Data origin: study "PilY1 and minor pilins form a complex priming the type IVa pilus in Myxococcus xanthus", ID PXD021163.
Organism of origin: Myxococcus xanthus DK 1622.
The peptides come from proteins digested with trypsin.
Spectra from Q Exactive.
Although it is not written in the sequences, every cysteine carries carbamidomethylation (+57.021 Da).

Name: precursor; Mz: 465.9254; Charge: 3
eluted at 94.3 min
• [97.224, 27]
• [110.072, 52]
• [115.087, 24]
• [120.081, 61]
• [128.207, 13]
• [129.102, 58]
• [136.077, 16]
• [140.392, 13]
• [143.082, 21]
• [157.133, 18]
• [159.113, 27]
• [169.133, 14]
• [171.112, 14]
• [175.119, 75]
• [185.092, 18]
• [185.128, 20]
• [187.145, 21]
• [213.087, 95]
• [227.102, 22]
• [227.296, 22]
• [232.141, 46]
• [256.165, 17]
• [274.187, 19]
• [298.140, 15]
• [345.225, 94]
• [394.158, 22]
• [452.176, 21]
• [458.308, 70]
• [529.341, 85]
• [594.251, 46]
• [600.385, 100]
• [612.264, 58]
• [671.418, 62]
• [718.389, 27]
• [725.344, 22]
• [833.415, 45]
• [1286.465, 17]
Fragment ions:
y(1)	175.119
y(2)	232.141
y(3)	345.225
y(4)	458.308
y(5)	529.341
y(6)	600.385
y(7)	671.418
b(7)	612.264
b(8)	725.344
b(5)-H2O	452.176
b(7)-H2O	594.251
AA-CO internal	115.087
AA internal	143.082
AL-CO internal	157.133
LG internal	171.112
AL internal	185.128
PE internal	227.102
AAL internal	256.165
PEA internal	298.140
Top candidate: EGGPEAALAAALLGR
Probability correct: 99%
PTMs: none; Monoisotopic mass: 1394.7518 Da; Precursor mass error: +1.9 ppm; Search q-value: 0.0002; Order not shown by the fragments: E1-A7